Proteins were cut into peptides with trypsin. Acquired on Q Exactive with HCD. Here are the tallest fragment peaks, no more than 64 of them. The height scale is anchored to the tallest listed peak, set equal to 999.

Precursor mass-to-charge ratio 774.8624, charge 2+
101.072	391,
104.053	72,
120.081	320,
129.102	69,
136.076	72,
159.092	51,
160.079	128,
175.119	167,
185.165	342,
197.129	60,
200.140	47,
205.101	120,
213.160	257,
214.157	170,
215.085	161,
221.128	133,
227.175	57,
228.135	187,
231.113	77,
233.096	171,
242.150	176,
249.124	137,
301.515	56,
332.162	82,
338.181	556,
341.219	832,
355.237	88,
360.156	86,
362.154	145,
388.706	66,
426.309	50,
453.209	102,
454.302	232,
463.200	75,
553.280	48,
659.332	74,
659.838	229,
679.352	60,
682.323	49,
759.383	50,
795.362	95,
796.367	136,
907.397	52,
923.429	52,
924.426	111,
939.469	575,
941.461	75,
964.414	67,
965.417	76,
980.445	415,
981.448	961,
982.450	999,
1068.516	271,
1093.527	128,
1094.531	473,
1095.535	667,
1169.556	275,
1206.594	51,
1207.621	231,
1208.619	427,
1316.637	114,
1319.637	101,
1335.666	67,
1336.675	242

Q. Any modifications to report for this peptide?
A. No, none to report.

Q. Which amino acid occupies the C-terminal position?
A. Residue: arginine (R).

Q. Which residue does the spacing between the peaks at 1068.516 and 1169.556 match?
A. The difference is 101.040, which corresponds to threonine (T), residue mass 101.048.

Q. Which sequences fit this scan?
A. MTFTEYPYNNLR (confidence 0.99)

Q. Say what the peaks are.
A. 939.469 -> y7 | 120.081 -> Imm-F | 1169.556 -> y9 | 1068.516 -> y8 | 233.096 -> b2 | 175.119 -> y1 | 215.085 -> b2-H2O | 362.154 -> b3-H2O | 205.101 -> a2 | 1316.637 -> y10 | 463.200 -> b4-H2O | 136.076 -> Imm-Y | 104.053 -> Imm-M | 388.706 -> y6 2+ | 679.352 -> y5 | 759.383 -> y6-NH3
Further peaks fit a co-eluting peptide: IVQLLGQNEVDYR [z=2] - 213.160 -> b2 | 338.181 -> y2 | 341.219 -> b3 | 453.209 -> y3 | 454.302 -> b4 | 795.362 -> y6 | 923.429 -> y7 | 980.445 -> y8 | 1093.527 -> y9